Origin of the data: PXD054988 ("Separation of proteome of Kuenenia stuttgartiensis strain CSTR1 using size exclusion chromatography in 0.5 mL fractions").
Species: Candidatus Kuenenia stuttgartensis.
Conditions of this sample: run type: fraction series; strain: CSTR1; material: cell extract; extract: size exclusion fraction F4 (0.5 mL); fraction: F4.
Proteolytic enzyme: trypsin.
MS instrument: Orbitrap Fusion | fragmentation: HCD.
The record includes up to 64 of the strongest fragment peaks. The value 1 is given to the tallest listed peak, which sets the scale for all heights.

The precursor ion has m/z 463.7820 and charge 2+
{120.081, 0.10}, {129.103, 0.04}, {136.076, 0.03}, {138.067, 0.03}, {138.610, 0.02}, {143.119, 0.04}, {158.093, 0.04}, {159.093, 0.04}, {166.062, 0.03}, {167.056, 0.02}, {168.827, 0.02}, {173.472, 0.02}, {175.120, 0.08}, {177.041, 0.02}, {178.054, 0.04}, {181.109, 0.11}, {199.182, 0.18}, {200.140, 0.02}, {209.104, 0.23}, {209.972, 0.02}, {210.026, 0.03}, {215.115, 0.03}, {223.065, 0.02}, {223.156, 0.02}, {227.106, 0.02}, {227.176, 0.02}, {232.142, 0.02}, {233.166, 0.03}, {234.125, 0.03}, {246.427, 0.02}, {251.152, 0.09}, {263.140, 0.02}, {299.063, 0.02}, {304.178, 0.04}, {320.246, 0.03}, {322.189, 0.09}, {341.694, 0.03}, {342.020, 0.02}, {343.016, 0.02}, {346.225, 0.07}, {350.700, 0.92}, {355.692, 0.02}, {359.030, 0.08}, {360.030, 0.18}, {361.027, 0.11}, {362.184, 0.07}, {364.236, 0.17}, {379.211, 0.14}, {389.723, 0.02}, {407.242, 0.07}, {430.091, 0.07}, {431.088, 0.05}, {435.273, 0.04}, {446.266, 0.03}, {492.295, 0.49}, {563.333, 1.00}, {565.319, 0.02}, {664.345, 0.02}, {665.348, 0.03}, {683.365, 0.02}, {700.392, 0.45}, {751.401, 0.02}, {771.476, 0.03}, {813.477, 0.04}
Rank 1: LLHAIFGR [99%]
PTMs: none
Calculated mass: 925.5498 Da
Bond coverage: 7 of 7
From protein: DNA-directed RNA polymerase subunit beta (rpoB, Q1Q128)
Protein positions: 822-829
Protein's organism: Kuenenia stuttgartiensis
Explained peaks:
175.120 y1
232.142 y2
379.211 y3
492.295 y4
563.333 y5
700.392 y6
350.700 y6^2
813.477 y7
407.242 y7^2
227.176 b2
364.236 b3
435.273 b4
158.093 y1-NH3
215.115 y2-NH3
362.184 y3-NH3
683.365 y6-NH3
346.225 b3-H2O
199.182 a2
181.109 HA-CO internal
209.104 HA internal
223.156 LH-CO internal
251.152 LH internal
322.189 LHA internal
120.081 Imm-F